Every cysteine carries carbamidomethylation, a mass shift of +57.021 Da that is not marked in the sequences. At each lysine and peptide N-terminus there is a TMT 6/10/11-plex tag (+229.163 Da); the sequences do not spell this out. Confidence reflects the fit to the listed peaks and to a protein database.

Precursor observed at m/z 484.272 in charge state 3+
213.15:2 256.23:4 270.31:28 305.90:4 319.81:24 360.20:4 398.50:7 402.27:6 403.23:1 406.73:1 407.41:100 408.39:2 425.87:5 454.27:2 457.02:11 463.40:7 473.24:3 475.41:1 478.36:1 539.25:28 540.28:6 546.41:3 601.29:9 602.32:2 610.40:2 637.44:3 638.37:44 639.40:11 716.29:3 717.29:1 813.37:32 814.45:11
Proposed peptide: TAHVPDGALGQR
P(correct): 0.99
Modifications: only the fixed ones; Elemental formula: C59[13C]4H104N19[15N]O19; Theoretical neutral mass: 1449.7891 Da; Intensity explained: 92%; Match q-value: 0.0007; Organism: Homo sapiens; Peptide ends: one end was not made by the enzyme
Identified fragments: 360.20 -> y3, 473.24 -> y4, 601.29 -> y6, 716.29 -> y7, 813.37 -> y8, 407.41 -> y8(2+), 457.02 -> y9(2+), 402.27 -> b2, 539.25 -> b3, 270.31 -> b3(2+), 638.37 -> b4, 319.81 -> b4(2+), 425.87 -> b6(2+), 454.27 -> b7(2+), 546.41 -> b9(2+), 610.40 -> a4, 403.23 -> b2 13C, 540.28 -> b3 13C, 602.32 -> y6 13C, 639.40 -> b4 13C, 717.29 -> y7 13C, 814.45 -> y8 13C

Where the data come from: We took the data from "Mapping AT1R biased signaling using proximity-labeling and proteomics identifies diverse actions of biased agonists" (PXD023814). This one is from Homo sapiens. The sample: material: cells (streptavidin-enriched proximity-labeled proteins); genotype: doxycycline-inducible AT1R-APEX overexpression; extract: biotin-streptavidin enrichment; method: TMT multiplexed labeling, Orbitrap. Digestion: trypsin. Method used for fragmentation: CID. Expect fragment mass errors of up to 0.5 m/z.